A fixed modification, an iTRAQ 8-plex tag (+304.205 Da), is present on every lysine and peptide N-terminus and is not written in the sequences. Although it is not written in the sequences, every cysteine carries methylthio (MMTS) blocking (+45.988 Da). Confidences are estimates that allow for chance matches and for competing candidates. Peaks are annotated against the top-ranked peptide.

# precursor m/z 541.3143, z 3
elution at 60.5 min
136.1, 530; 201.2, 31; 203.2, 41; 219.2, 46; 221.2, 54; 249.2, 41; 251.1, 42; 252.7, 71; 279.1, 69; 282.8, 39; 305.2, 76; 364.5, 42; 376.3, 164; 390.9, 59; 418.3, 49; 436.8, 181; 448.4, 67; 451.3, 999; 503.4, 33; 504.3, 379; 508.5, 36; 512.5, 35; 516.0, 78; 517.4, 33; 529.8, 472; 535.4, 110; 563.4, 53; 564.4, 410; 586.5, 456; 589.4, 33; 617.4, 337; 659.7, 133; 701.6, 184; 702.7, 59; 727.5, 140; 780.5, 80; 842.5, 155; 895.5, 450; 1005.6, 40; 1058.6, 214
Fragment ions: {"136.1": "Imm-Y", "282.8": "y2 2+", "376.3": "b1", "390.9": "b4 2+", "448.4": "b5 2+", "451.3": "y1", "503.4": "y5 2+", "504.3": "b2", "529.8": "b6 2+", "535.4": "prec-H2O 3+", "564.4": "y2", "586.5": "b7 2+", "589.4": "a3", "617.4": "b3", "727.5": "y3", "780.5": "b4", "842.5": "y4", "895.5": "b5", "1005.6": "y5", "1058.6": "b6"}
Interpretation: AQLYDYLK (very strong, 99%)
PTMs: only the fixed ones | Mass error: -7.8 ppm | Intensity explained: 79% | Bonds covered: 7 of 7 | Residues the ladder does not order: none

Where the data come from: The sample originates from Vitis vinifera. Recorded for this sample: strain: 41B embryogenic cell line; material: nuclei of embryogenic suspension cells; medium: half-strength MS medium with glycerol, maltose and naphthoxyacetic acid; extract: NaCl fraction (nucleosolic proteins); itraq mix: wild type (4 channels) and VvMSA-RNAi (4 channels). Digestion: trypsin. MS used: LTQ Orbitrap Velos. Fragment m/z values are accurate only to about 0.5.